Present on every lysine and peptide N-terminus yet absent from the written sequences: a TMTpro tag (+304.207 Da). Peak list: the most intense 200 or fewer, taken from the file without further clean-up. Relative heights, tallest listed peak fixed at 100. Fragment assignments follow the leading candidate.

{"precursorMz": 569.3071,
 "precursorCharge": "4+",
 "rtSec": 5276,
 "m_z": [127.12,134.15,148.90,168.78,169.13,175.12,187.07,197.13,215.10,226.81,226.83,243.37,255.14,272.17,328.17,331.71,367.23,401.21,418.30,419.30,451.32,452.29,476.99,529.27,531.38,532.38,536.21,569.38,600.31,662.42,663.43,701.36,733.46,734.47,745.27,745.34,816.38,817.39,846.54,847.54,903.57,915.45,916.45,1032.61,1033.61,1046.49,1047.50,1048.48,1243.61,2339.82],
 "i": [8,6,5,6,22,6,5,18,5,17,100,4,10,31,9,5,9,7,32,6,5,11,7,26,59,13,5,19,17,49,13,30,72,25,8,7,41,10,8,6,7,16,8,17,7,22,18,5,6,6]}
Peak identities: 175.12 = y1 +R, 272.17 = y2 +P, 401.21 = y3 +E, 529.27 = y4 +Q, 600.31 = y5 +A, 701.36 = y6 +T, 816.38 = y7 +D, 915.45 = y8 +V, 1046.49 = y9 +M, 418.30 = b1 +L, 531.38 = b2 +L, 662.42 = b3 +M, 733.46 = b4 +A, 846.54 = b5 +I, 903.57 = b6 +G, 1032.61 = b7 +E, 255.14 = y2-NH3, 169.13 = PV-CO internal, 187.07 = GE internal, 197.13 = PV internal, 215.10 = VD internal, 328.17 = PVM internal, 127.12 = reporter, 134.15 = reporter, 419.30 = b1 iso1, 532.38 = b2 iso1, 663.43 = b3 iso1, 734.47 = b4 iso1, 817.39 = y7 iso1, 847.54 = b5 iso1, 916.45 = y8 iso1, 1033.61 = b7 iso1, 1047.50 = y9 iso1
Peptide: LLMAIGEPVMVDTAQEPR
Match confidence: 99%
Modifications: only the fixed ones | Mass error: -4.0 ppm | Backbone bonds with an ion: 16 of 17 | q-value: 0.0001 | Measured neutral mass: 2273.199 Da

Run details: The peptides come from proteins digested with trypsin. The mass spectrometer used for acquisition was Orbitrap Fusion Lumos.